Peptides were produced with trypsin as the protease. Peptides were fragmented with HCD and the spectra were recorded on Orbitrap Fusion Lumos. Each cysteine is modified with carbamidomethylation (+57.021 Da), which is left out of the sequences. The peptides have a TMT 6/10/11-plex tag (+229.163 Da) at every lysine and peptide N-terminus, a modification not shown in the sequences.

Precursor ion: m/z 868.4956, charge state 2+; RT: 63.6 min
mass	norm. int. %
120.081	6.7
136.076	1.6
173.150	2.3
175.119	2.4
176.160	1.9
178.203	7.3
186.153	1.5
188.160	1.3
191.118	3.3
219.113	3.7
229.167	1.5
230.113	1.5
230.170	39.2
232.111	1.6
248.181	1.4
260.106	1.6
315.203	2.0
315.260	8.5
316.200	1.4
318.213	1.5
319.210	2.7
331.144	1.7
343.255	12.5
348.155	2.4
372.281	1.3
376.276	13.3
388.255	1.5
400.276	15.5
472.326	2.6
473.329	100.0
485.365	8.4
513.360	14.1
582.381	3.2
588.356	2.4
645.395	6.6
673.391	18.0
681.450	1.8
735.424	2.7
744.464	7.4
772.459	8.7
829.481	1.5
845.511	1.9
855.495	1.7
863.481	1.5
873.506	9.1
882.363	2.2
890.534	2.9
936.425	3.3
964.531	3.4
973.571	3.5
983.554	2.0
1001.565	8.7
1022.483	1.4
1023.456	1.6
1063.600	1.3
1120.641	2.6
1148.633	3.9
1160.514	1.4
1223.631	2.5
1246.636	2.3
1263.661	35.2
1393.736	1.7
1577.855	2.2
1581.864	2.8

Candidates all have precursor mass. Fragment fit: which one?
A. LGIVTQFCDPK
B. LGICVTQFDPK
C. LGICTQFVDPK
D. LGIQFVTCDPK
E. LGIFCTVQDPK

LGICVTQFDPK, choice B.

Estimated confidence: 99%
Explained peaks: immonium F 120.081, internal TQ 230.113, cleaved tag 230.170, internal CV-CO 232.111, internal CV 260.106, a1 315.260, internal GIC 331.144, b1 343.255, a2 372.281, y1 376.276, b2 400.276, y2 473.329, a3 485.365, b3 513.360, y3 588.356, a4 645.395, b4 673.391, y4 735.424, a5 744.464, b5 772.459, a6 845.511, b6-H2O 855.495, y5 863.481, b6 873.506, y6 964.531, a7 973.571, b7-H2O 983.554, b7 1001.565, y7 1063.600, a8 1120.641, b8 1148.633, y8 1223.631, b9-NH3 1246.636, b9 1263.661, y10 1393.736